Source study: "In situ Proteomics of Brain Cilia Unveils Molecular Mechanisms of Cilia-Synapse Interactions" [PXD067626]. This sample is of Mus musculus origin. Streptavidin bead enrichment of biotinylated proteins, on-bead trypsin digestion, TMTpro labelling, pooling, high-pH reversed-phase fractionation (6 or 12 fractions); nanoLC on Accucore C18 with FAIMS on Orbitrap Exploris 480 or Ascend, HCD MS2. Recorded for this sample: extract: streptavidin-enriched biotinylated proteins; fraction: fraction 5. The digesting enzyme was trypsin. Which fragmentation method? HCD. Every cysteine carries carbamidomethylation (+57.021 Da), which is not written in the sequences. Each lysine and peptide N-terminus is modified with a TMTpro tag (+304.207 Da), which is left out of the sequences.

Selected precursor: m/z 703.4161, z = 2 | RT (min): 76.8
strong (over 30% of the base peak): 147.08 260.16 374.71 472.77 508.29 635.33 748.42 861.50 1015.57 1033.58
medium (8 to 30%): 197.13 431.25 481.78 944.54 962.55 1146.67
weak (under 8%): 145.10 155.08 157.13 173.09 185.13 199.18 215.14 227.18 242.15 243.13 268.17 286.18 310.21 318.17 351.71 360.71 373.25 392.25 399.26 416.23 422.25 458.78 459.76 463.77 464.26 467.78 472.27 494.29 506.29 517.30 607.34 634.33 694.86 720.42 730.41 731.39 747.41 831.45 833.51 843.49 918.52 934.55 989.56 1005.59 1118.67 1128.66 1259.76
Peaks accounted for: y1 +Q 147.08; y2 +I 260.16; y3 +I 373.25; b1 +S 392.25; b2 +N 506.29; b3 +E 635.33; b4 +I 748.42; b5 +L 861.50; b6 +T 962.55; b7 +A 1033.58; b8 +I 1146.67; b9 +I 1259.76; y2-H2O 242.15; y2-NH3 243.13; b4-H2O 730.41; b4-NH3 731.39; b5-H2O 843.49; b6-H2O 944.54; b7-H2O 1015.57; b8-H2O 1128.66; a3 607.34; a4 720.42; a5 833.51; a6 934.55; a7 1005.59; a8 1118.67; int. TA-CO 145.10; int. TA-H2O 155.08; int. AI-CO 157.13; int. TA 173.09; int. AI 185.13; int. LT-H2O 197.13; int. IL-CO 199.18; int. LT 215.14; int. IL 227.18; int. LTA-H2O 268.17; int. LTA 286.18; int. ILTA 399.26
Assignment: SNEILTAIIQ
Probability: 0.99
Competing matches: nothing close
Calculated monoisotopic mass: 1404.8149 Da; Share of listed intensity explained: 69%; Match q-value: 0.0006; Taxon: Mus musculus